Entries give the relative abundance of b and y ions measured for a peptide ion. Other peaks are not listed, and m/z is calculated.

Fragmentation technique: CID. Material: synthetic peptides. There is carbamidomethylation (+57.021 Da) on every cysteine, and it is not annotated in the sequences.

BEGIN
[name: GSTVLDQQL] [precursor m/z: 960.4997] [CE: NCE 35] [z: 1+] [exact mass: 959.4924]
mz|intensity [%]|assignment
388.219|5|y_3
458.261|7|b_5
503.246|13|y_4
573.288|8|b_6
616.330|19|y_5
701.346|56|b_7
715.398|12|y_6
816.446|7|y_7
829.405|100|b_8
903.478|2|y_8
END

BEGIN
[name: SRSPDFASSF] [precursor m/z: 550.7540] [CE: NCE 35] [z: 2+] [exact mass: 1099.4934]
mz|intensity [%]|assignment
166.086|21|y_1
244.140|8|b_2
253.118|50|y_2
331.172|5|b_3
340.150|33|y_3
381.182|6|b_7++
411.187|16|y_4
424.698|11|b_8++
428.225|2|b_4
468.215|88|b_9++
543.252|12|b_5
558.256|3|y_5
690.321|30|b_6
761.358|100|b_7
770.336|6|y_7
848.390|84|b_8
857.368|12|y_8
935.422|62|b_9
END

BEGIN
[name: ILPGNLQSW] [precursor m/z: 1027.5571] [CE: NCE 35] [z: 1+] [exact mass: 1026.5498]
mz|intensity [%]|assignment
608.377|2|b_6
736.435|4|b_7
801.389|100|y_7
823.467|5|b_8
END

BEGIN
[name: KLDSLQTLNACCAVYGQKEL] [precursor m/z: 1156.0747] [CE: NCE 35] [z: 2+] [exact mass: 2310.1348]
mz|intensity [%]|assignment
357.213|7|b_3
389.239|11|y_3
444.245|5|b_4
517.298|4|y_4
557.329|11|b_5
574.320|23|y_5
622.819|2|b_11++
649.797|1|y_11++
685.388|18|b_6
706.818|2|y_12++
737.383|58|y_6
738.353|21|b_13++
786.436|12|b_7
787.887|6|b_14++
836.451|13|y_7
869.419|2|b_15++
897.929|1|b_16++
899.520|44|b_8
907.488|13|y_8
934.456|2|y_16++
961.959|4|b_17++
977.972|2|y_17++
1013.563|21|b_9
1026.006|10|b_18++
1035.485|4|y_18++
1067.519|25|y_9
1084.600|28|b_10
1090.527|100|b_19++
1092.027|24|y_19++
END

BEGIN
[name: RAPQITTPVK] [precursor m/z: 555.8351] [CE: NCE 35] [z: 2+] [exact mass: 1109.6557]
mz|intensity [%]|assignment
228.146|3|b_2
246.181|3|y_2
283.674|2|b_5++
325.198|10|b_3
343.234|57|y_3
433.248|2|b_8++
442.266|3|y_8++
444.282|11|y_4
453.257|11|b_4
477.785|1|y_9++
482.782|2|b_9++
545.329|7|y_5
566.341|13|b_5
658.413|3|y_6
667.389|15|b_6
768.436|100|b_7
883.525|7|y_8
954.562|6|y_9
964.557|63|b_9
END

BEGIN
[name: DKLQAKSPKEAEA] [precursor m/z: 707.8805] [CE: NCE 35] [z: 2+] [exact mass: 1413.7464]
mz|intensity [%]|assignment
244.129|5|b_2
290.135|1|y_3
322.666|3|y_6++
357.213|11|b_3
419.177|2|y_4
485.272|7|b_4
498.795|5|b_9++
529.777|2|y_10++
547.272|7|y_5
556.309|15|b_5
563.317|14|b_10++
586.320|26|y_11++
598.835|41|b_11++
644.325|36|y_6
650.367|52|y_12++
663.357|100|b_12++
684.404|39|b_6
731.357|38|y_7
771.436|15|b_7
859.452|26|y_8
868.489|2|b_8
930.489|32|y_9
996.584|13|b_9
1058.548|15|y_10
1125.626|7|b_10
1171.632|14|y_11
1196.663|7|b_11
END

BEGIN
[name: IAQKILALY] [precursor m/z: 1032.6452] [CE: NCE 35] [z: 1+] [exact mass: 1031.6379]
mz|intensity [%]|assignment
441.282|3|b_4
554.366|11|b_5
667.450|20|b_6
720.465|3|y_6
738.487|36|b_7
851.571|100|b_8
END

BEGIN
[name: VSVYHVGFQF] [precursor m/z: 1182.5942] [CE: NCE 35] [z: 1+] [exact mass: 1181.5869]
mz|intensity [%]|assignment
441.213|3|y_3
586.298|31|b_5
597.303|6|y_5
685.367|65|b_6
734.362|37|y_6
742.388|18|b_7
889.457|65|b_8
897.425|22|y_7
996.494|9|y_8
1017.515|100|b_9
1083.526|3|y_9
END